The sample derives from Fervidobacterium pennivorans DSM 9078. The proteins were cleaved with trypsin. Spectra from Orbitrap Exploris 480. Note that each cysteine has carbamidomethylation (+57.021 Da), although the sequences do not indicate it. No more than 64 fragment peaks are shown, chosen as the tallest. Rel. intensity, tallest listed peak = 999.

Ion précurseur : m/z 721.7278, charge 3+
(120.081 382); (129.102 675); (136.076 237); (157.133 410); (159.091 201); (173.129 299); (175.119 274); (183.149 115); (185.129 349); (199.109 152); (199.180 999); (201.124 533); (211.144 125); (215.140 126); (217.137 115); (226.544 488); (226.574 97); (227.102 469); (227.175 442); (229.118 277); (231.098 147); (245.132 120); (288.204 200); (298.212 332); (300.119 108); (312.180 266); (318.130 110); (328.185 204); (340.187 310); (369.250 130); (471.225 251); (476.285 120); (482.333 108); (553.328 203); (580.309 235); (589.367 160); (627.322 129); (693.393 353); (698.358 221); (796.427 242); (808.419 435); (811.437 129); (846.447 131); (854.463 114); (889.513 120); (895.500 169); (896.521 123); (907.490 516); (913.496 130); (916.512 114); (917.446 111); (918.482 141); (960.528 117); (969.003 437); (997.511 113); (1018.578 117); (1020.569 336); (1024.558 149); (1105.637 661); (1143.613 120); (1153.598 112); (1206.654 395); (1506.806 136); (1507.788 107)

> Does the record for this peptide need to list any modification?
No, none to report.

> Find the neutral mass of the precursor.
2162.162 Da [(m/z − 1.00728) × 3].

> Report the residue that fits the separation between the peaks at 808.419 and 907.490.
Observed 99.071, residue mass 99.068, matched to valine (V).

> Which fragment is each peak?
175.119,y1 +R
288.204,y2 +L
580.309,y4 +YE
693.393,y5 +L
808.419,y6 +D
907.490,y7 +V
1020.569,y8 +I
1206.654,y9 +W
1506.806,y12 +GDK
918.482,y15 2+ +ESI
969.003,y16 2+ +T
227.175,b2 +LI
1143.613,b10
199.180,a2
300.119,int. TES-H2O
318.130,int. TES
328.185,int. IVD
136.076,imm. Y
159.091,imm. W

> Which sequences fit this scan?
LITESIGDKWIVDLYELR
Probability: 99%